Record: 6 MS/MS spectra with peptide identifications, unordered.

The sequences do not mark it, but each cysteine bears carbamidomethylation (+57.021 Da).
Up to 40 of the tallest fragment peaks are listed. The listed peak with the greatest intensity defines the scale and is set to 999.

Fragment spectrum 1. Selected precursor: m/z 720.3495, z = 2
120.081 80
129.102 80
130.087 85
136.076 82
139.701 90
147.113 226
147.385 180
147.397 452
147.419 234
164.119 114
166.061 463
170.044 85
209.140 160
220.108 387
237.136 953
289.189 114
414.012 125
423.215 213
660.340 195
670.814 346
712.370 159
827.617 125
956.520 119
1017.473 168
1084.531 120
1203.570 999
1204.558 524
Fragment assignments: y1 = 147.113, y3 = 289.189, y7 = 660.340, y11 = 1203.570, y12^2 = 670.814, b2 = 237.136, b3 = 423.215, y1-18 = 129.102, y1-17 = 130.087, b11-18 = 1204.558, a2 = 209.140
Sequence: VHWEDIAGQDAAK
Confidence in the match: 99%
Theoretical neutral mass: 1438.6841 Da | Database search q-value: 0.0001

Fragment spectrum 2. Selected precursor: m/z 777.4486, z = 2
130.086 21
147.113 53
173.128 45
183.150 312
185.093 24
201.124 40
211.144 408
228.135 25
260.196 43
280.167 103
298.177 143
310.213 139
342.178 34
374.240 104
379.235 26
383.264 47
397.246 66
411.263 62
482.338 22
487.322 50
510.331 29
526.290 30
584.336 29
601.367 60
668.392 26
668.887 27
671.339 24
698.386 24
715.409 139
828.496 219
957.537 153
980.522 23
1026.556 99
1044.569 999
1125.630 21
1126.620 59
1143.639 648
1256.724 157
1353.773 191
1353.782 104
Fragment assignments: y1 = 147.113, y2 = 260.196, y3 = 374.240, y4 = 487.322, y5 = 601.367, y6 = 715.409, y7 = 828.496, y8 = 957.537, y9 = 1044.569, y10 = 1143.639, y11 = 1256.724, y12 = 1353.773, b2 = 201.124, b3 = 298.177, b4 = 411.263, b5 = 510.331, y1-17 = 130.086, y5-17 = 584.336, y6-17 = 698.386, y9-18 = 1026.556, y10-18 = 1125.630, y10-17 = 1126.620, y12-18^2 = 668.392, b3-18 = 280.167, a2 = 173.128, a4 = 383.264, a5 = 482.338, int PL-28 = 183.150, int SP = 185.093, int PL = 211.144, int LN = 228.135, int PLV = 310.213, int LNN = 342.178, int SPLV = 397.246, int PLVSE = 526.290
Sequence: LSPLVSELNNLNLK
Confidence in the match: 99%
Theoretical neutral mass: 1552.8825 Da | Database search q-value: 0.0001

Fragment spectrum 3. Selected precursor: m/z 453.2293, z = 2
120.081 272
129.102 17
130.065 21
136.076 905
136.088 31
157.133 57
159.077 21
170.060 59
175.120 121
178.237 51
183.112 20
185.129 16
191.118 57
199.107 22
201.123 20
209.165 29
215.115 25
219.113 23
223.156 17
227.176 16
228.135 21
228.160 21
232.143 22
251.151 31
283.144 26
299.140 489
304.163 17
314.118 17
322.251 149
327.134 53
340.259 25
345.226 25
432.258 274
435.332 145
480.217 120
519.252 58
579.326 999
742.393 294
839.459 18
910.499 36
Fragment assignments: y1 = 175.120, y2 = 232.143, y3 = 345.226, y4 = 432.258, y5 = 579.326, y6 = 742.393, b2 = 327.134, y2-17 = 215.115, a2 = 299.140, int SI-18 = 183.112, int SI = 201.123, F immonium = 120.081, Y immonium = 136.076
Sequence: YYFSIGR
Confidence in the match: 99%
Theoretical neutral mass: 904.4443 Da | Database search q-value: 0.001 | Protein: Cap-specific mRNA (nucleoside-2'-O-)-methyltransferase 1 (LOC113498702, A0A7E5W1W8)

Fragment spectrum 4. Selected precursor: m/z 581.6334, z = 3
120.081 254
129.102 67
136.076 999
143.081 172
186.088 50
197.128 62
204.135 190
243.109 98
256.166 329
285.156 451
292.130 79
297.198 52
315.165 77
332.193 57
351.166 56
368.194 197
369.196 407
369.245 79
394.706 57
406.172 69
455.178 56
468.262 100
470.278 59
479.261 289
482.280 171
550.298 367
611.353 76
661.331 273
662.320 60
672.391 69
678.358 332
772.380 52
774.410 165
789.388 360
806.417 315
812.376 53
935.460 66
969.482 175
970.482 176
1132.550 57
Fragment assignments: y2 = 204.135, y3 = 332.193, y4 = 479.261, y5 = 550.298, y6 = 678.358, y7 = 806.417, y8 = 969.482, y9 = 1132.550, b2 = 143.081, b3 = 256.166, b4 = 369.245, b6 = 611.353, b7 = 774.410, y1-18 = 129.102, y3-17 = 315.165, y6-17 = 661.331, y7-17 = 789.388, int QG = 186.088, int NQ = 243.109, int QY = 292.130, int NQY = 406.172, F immonium = 120.081, Y immonium = 136.076, y8 M+1 = 970.482
Sequence: AALLNQYYQQAFQGK
Confidence in the match: 99%
Theoretical neutral mass: 1741.8788 Da | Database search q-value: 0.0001

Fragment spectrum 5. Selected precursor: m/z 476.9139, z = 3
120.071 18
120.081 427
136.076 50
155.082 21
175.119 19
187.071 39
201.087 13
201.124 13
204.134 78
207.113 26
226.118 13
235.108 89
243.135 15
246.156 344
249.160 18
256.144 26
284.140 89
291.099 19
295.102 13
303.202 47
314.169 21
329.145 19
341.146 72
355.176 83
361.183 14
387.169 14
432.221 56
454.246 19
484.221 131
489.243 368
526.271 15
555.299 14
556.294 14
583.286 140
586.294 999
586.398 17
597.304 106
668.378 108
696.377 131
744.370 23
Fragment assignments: y1 = 175.119, y2 = 246.156, y3 = 361.183, y4 = 432.221, y5 = 489.243, y6 = 586.294, b4 = 454.246, b5 = 583.286, b6 = 696.377, a6 = 668.378, int PG = 155.082, int AD = 187.071, int AE = 201.087, int PGA = 226.118, int EL = 243.135, int PW-28 = 256.144, int PW = 284.140, int AEL = 314.169, int PGAD = 341.146, int PWA = 355.176, int WAE = 387.169, int PWAE = 484.221, int PWAEL = 597.304, int PWAELF = 744.370, F immonium = 120.081
Sequence: VPWAELFPGADAR
Confidence in the match: 99%
Theoretical neutral mass: 1427.7197 Da | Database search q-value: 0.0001 | Protein: Mitogen-activated protein kinase (LOC113491757, A0A7E5V8W5)

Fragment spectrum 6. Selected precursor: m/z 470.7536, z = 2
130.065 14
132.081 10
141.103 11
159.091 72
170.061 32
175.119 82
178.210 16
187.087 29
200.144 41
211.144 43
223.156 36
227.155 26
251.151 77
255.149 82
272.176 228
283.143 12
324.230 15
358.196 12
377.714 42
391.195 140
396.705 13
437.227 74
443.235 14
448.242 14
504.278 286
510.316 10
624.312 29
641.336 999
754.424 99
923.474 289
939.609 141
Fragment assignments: y1 = 175.119, y3 = 391.195, y4 = 504.278, y5 = 641.336, y6 = 754.424, y6^2 = 377.714, b3 = 437.227, y5-17 = 624.312, a2 = 272.176, int IH-28 = 223.156, int IH = 251.151, W immonium = 159.091
Sequence: WIHLSER
Confidence in the match: 99%
Theoretical neutral mass: 939.4926 Da | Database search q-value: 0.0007

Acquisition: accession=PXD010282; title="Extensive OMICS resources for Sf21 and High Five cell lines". Species listed for the study: Spodoptera frugiperda and Trichoplusia ni. Protein digestion was performed with trypsin. Note that fragments of known charge are reported as if singly charged.